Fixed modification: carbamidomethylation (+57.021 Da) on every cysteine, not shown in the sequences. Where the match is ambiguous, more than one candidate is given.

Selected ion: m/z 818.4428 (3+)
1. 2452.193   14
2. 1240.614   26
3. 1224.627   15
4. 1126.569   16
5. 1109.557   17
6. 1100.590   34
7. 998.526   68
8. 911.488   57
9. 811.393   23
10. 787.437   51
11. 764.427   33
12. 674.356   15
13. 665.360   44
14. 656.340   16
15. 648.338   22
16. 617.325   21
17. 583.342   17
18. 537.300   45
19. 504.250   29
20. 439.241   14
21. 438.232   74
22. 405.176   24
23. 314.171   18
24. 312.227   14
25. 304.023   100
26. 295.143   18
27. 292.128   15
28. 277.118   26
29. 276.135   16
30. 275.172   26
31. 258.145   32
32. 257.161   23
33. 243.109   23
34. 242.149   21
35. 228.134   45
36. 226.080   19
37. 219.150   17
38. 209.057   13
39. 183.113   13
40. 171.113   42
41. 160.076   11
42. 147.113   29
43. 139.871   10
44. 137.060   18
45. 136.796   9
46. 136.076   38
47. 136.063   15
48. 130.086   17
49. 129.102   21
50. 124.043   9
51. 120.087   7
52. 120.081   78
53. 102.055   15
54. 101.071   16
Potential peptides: {"IGAFEVGLLAELNQSFVQVYQK": 0.99}
Molecular formula: C114H177N27O33
Calculated mass: 2452.3002 Da
Explained intensity: 73%
Backbone bonds with an ion: 16 of 21
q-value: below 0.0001
Protein match: Molybdopterin molybdenumtransferase (moeA_1, A0AAI8QH33)
Residues: 161-182
Species: Helicobacter cinaedi
Order taken from the database: I1-G2, F4-V6, L9-E11
Marked peaks: 147.113 y1+ | 275.172 y2+ | 438.232 y3+ | 537.300 y4+ | 665.360 y5+ | 764.427 y6+ | 911.488 y7+ | 998.526 y8+ | 1126.569 y9+ | 1240.614 y10+ | 171.113 b2+ | 242.149 b3+ | 617.325 b6+ | 674.356 b7+ | 787.437 b8+ | 1100.590 b11+ | 129.102 y1-H2O+ | 130.086 y1-NH3+ | 257.161 y2-H2O+ | 258.145 y2-NH3+ | 648.338 y5-NH3+ | 1109.557 y9-NH3+ | 656.340 b7-H2O+ | 228.134 int LN | 243.109 int NQ | 276.135 int GAF | 277.118 int FE | 292.128 int YQ | 314.171 int LAE | 405.176 int GAFE | 101.071 immonium Q | 102.055 immonium E | 120.081 immonium F | 136.076 immonium Y

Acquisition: The sample material stems from Helicobacter cinaedi CCUG 18818 = ATCC BAA-847. Sample details: strain: ATCC BAA-847. The protease used was trypsin. MS/MS acquired on Q Exactive HF.